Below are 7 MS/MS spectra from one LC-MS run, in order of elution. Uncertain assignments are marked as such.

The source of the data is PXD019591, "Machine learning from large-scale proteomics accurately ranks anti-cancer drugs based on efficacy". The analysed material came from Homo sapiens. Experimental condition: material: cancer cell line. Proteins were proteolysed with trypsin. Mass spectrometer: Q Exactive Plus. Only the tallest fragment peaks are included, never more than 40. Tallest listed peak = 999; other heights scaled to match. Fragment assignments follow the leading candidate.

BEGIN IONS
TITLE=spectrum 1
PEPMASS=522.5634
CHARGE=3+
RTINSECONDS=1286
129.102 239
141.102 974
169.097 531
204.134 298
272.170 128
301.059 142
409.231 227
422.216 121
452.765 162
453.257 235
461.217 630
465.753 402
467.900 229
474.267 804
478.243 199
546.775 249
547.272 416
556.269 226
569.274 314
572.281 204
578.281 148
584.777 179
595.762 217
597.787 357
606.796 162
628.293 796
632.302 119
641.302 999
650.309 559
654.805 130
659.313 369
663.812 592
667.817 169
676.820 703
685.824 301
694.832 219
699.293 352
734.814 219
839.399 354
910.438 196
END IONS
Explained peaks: 129.10 = y1-18, 141.10 = a2, 169.10 = b2, 204.13 = y2, 461.22 = y4, 578.28 = y11-98^2, 606.80 = y12-98^2, 650.31 = y13-98^2, 685.82 = y14-98^2, 699.29 = y13^2, 734.81 = y14^2
Leading candidate: PASGPSSRPTS(+79.97)PC(+57.02)GK
Confidence: uncertain
Lower-ranked matches: PASGPS(+79.97)SRPTSPC(+57.02)GK, outside chance; PASGPSS(+79.97)RPTSPC(+57.02)GK, outside chance; PASGPSSRPT(+79.97)SPC(+57.02)GK, outside chance
The peaks do not settle the modification site.

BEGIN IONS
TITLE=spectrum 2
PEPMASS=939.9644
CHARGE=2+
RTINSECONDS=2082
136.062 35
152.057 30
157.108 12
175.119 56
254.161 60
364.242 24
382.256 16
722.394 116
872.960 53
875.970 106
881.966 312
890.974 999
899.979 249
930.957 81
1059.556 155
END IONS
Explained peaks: 157.11 = y1-18, 175.12 = y1, 254.16 = b2, 364.24 = b3-18, 382.26 = b3, 722.39 = b7-98, 890.97 = precursor-98^2, 930.96 = precursor-18^2, 1059.56 = y10
Leading candidate: RPKPSSS(+79.97)PVIFAGGQDR
Confidence: favoured
Lower-ranked matches: RPKPS(+79.97)SSPVIFAGGQDR, outside chance; RPKPSS(+79.97)SPVIFAGGQDR, outside chance
The peaks do not settle the modification site.

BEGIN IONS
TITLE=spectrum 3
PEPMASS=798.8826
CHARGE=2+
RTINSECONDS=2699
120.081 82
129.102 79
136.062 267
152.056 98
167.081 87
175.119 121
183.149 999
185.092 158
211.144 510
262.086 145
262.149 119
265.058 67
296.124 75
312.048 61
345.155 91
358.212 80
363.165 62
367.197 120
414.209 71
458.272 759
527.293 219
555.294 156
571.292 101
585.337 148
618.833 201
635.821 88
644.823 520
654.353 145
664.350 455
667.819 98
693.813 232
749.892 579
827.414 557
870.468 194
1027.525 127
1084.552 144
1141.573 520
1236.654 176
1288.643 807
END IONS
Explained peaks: 120.08 = immonium F, 175.12 = y1, 183.15 = a2, 211.14 = b2, 262.15 = y2, 265.06 = S(+79.97)P internal, 358.21 = b3, 363.17 = FGGT internal, 414.21 = y7-98^2, 458.27 = y4, 527.29 = y5-98, 555.29 = b6-18, 571.29 = y11-98^2, 644.82 = y12-98^2, 654.35 = b7-18, 664.35 = y6-98, 693.81 = y12^2, 749.89 = precursor-98^2, 827.41 = y7-98, 1027.53 = y9-98, 1084.55 = y10-98, 1141.57 = y11-98, 1288.64 = y12-98
Leading candidate: PIFGGTVYHS(+79.97)PVSR
Confidence: secure
Formula: C70H106N19O22P
Calculated mass: 1595.7497 Da
Error: +0.6 ppm
Bond coverage: 5 of 13

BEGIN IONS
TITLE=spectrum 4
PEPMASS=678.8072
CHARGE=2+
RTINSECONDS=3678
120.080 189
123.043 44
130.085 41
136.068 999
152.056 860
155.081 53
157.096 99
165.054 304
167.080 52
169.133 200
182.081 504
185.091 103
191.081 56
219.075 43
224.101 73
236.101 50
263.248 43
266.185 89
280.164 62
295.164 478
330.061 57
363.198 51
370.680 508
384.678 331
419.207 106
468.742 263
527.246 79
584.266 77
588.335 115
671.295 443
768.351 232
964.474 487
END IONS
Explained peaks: 157.10 = a2, 167.08 = b2-18, 182.08 = y1, 185.09 = b2, 295.16 = y2, 527.25 = b6-18, 584.27 = b7-18, 588.34 = y5, 671.30 = b8-98, 768.35 = b9-98, 964.47 = b11-98
Leading candidate: SPSSSVGS(+79.97)PPVLY
Confidence: outside chance
Lower-ranked matches: S(+79.97)PSSSVGSPPVLY, outside chance; SPSSS(+79.97)VGSPPVLY, outside chance; SPSS(+79.97)SVGSPPVLY, outside chance
The peaks do not settle the modification site.

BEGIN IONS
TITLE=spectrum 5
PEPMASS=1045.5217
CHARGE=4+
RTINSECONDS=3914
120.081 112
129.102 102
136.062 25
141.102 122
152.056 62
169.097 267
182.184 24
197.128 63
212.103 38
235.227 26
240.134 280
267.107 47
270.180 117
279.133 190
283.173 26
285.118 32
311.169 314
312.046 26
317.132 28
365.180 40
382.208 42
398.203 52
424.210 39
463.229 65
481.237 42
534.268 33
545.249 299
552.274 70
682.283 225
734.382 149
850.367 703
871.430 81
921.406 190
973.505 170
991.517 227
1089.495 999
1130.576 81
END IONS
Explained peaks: 120.08 = immonium F, 129.10 = y1-18, 141.10 = AP-28 internal, 169.10 = AP internal, 197.13 = PV internal, 240.13 = APA internal, 270.18 = b3, 311.17 = PVN internal, 382.21 = APVN internal, 398.20 = PVNS internal, 545.25 = y11^2, 682.28 = y6, 850.37 = y8, 921.41 = y9, 991.52 = y11-98, 1089.50 = y11, 1130.58 = b10
Leading candidate: GLVMQC(+57.02)SQLLVKPISADQM(+15.99)FVSAPVNSTAPAAPAPSSS(+79.97)PK as its M+1 isotope
Confidence: uncertain
Lower-ranked matches: GLVMQC(+57.02)SQLLVKPISADQM(+15.99)FVSAPVNSTAPAAPAPSS(+79.97)SPK as its M+1 isotope, outside chance; GLVMQC(+57.02)SQLLVKPISADQM(+15.99)FVSAPVNSTAPAAPAPS(+79.97)SSPK as its M+1 isotope, outside chance
The peaks do not settle the modification site.

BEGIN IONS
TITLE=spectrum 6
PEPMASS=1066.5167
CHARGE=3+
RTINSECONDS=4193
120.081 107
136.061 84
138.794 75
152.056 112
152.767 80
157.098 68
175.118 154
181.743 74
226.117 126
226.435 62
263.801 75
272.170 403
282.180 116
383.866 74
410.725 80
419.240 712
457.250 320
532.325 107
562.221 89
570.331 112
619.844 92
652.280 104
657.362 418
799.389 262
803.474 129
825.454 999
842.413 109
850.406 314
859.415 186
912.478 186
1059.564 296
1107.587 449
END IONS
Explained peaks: 120.08 = immonium F, 157.10 = VG internal, 175.12 = y1, 226.12 = QP internal, 272.17 = y2, 282.18 = b3-18, 457.25 = y4, 570.33 = y5, 657.36 = y6, 825.45 = y8, 850.41 = y17-18^2, 859.42 = y17^2, 912.48 = y9, 1059.56 = y10
Leading candidate: ISVMQS(+79.97)PLVGVTSTPGTGQSMFSPASIGQPR
Confidence: uncertain
Lower-ranked matches: ISVMQSPLVGVTSTPGTGQS(+79.97)MFSPASIGQPR, outside chance; IS(+79.97)VMQSPLVGVTSTPGTGQSMFSPASIGQPR, outside chance; ISVMQSPLVGVTST(+79.97)PGTGQSMFSPASIGQPR, outside chance
The peaks do not settle the modification site.

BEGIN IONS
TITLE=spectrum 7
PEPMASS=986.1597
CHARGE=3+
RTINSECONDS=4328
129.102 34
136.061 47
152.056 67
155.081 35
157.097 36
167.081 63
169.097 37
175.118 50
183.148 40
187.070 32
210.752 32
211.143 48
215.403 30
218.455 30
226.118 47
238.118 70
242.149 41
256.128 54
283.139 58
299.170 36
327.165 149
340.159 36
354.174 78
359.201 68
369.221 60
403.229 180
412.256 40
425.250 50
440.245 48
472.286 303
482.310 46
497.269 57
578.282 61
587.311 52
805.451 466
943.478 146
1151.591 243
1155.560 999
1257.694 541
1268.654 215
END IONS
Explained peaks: 129.10 = VG-28 internal, 157.10 = VG internal, 175.12 = y1, 183.15 = LP-28 internal, 187.07 = EG internal, 211.14 = LP internal, 238.12 = PSA-18 internal, 242.15 = QL internal, 256.13 = PSA internal, 299.17 = LGQ internal, 327.17 = PSAA internal, 359.20 = y3, 412.26 = LGQL internal, 440.25 = PSAAI internal, 472.29 = y4, 578.28 = y11^2, 587.31 = y5, 943.48 = y9, 1151.59 = b12-98, 1155.56 = y11
Leading candidate: S(+79.97)ASLGQLNEVGLPSAAILPDEGAVDLPSR
Confidence: uncertain
Lower-ranked matches: SAS(+79.97)LGQLNEVGLPSAAILPDEGAVDLPSR, outside chance; SASLGQLNEVGLPS(+79.97)AAILPDEGAVDLPSR, outside chance
The peaks do not settle the modification site.